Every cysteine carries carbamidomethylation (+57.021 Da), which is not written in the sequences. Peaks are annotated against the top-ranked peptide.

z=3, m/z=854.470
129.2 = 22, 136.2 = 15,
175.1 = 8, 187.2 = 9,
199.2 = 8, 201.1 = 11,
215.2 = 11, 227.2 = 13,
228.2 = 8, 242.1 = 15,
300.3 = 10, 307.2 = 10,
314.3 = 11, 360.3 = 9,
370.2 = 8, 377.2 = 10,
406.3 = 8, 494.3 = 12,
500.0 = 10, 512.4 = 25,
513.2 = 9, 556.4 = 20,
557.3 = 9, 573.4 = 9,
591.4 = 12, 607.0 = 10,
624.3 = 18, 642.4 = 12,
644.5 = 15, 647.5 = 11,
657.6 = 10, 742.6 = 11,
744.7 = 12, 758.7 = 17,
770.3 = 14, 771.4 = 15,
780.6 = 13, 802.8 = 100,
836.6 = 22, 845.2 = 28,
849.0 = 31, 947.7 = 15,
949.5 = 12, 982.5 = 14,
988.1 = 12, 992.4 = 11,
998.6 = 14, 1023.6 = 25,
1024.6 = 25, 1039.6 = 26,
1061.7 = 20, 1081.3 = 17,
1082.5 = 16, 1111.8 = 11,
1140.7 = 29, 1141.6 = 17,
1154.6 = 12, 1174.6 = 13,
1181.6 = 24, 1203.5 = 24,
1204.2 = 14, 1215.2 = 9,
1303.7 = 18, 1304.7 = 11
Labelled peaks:
y_22(3+): 802.8
y_9: 1023.6
y_9(2+): 512.4
y_22(2+): 1203.5
y_11: 1181.6
a_2 or y_1-H2O: 129.2
y_19(2+): 1061.7
y_5-H2O: 624.3
y_21(3+) or b_15(2+): 770.3
y_5: 642.4
y_11(2+): 591.4
b_11 or y_21(2+): 1154.6
y_2: 307.2
y_3: 406.3
Ranked matches:
1. GVPEGNIIFLNLISAPQGVHVVCK (0.90)
PTMs: only the fixed ones
Chemical formula: C116H189N31O32S
Calculated monoisotopic mass: 2560.3836 Da
Matched intensity: 32%
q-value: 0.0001
Protein match: Uridine kinase-like protein 4 (UKL4, O65583)
Position in protein: 407-430
Measured neutral mass: 2560.388 Da

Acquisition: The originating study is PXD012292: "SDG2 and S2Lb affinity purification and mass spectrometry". Sample origin: Arabidopsis thaliana. The sample: material: seedlings; time: 10 days old. Protein cleavage by trypsin. MS used: Orbitrap Fusion. Fragments were measured at unit resolution, so match them within 0.5 m/z.